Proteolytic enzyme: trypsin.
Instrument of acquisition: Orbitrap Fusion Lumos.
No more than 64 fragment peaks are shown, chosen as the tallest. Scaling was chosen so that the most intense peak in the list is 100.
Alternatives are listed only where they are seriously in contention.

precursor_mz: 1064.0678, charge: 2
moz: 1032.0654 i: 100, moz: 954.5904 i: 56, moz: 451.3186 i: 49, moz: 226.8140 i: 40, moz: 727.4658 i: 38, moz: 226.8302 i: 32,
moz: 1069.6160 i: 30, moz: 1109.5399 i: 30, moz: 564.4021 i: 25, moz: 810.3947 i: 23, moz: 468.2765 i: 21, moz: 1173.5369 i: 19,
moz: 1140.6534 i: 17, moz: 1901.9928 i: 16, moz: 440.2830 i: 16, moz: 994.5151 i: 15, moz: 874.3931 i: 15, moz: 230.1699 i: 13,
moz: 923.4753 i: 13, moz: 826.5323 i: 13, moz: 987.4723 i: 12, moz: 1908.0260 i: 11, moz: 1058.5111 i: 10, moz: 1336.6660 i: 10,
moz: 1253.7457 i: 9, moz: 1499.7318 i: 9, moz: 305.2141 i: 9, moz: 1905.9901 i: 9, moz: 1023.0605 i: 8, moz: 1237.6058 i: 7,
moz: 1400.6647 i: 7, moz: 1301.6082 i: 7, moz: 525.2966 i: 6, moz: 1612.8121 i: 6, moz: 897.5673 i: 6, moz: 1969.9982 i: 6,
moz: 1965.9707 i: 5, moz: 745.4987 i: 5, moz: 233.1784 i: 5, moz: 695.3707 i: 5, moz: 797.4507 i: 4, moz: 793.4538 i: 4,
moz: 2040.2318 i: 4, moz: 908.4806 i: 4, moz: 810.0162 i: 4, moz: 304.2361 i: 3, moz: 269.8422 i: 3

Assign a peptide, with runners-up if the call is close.
  (+304.21)-YGM(+15.99)SDLAN(+0.98)GAVYIK(+304.21)	near certain, 99%

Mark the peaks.
whole tag at 305.21, a1 at 440.28, y1 at 451.32, b1 at 468.28, b2 at 525.30, y2 at 564.40, b4-CH4SO at 695.37, y3 at 727.47, b5-CH4SO at 810.39, y4 at 826.53, b5 at 874.39, y5 at 897.57, b6-CH4SO at 923.48, y6 at 954.59, b6 at 987.47, b7-CH4SO at 994.52, parent-CH4SO(2+) at 1032.07, b7 at 1058.51, y7 at 1069.62, b8-CH4SO at 1109.54, y8 at 1140.65, b8 at 1173.54, b10-CH4SO at 1237.61, y9 at 1253.75, b11-CH4SO at 1336.67, b11 at 1400.66, b12-CH4SO at 1499.73, b13-CH4SO at 1612.81

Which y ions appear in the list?
y1, y2, y3, y4, y5, y6, y7, y8 and y9.

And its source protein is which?
ABC-type Dipeptide transport protein, periplasmic (dppA, Q6MQU9), residues 322 to 335.

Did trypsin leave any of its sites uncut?
It has none.